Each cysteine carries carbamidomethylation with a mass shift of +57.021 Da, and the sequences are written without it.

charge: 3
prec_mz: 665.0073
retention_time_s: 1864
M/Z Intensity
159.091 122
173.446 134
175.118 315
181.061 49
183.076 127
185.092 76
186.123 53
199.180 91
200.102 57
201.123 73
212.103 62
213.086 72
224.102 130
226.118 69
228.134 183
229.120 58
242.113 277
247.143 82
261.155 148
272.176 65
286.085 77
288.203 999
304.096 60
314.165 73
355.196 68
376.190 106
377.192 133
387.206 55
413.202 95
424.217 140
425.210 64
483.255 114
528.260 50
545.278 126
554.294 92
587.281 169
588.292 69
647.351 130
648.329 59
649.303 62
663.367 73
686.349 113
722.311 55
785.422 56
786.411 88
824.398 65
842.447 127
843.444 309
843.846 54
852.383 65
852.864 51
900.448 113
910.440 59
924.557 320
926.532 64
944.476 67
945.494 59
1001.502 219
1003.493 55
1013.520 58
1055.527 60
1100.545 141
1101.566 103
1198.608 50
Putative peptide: (ac)-AQIQAQNPSIDVVYYNK
How sure: 85%
Other contenders: none
Precursor mass error: +2.4 ppm
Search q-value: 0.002
Observed mass: 1992.000 Da
Assignments: 242.113 = b2 | 587.281 = y4 | 261.155 = y2 | 1100.545 = y9 | 424.217 = y3 | 224.102 = b2-18 | 483.255 = b4 | 900.448 = y7 | 686.349 = y5 | 413.202 = internal PSID | 554.294 = b5 | 355.196 = b3 | 1013.520 = y8 | 785.422 = y6

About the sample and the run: This one is from Mus musculus. Experimental condition: material: cerebral cortex; treatment: naive (no nerve injury); fraction: 5. The sample was digested using trypsin. Setup: Orbitrap Fusion, HCD.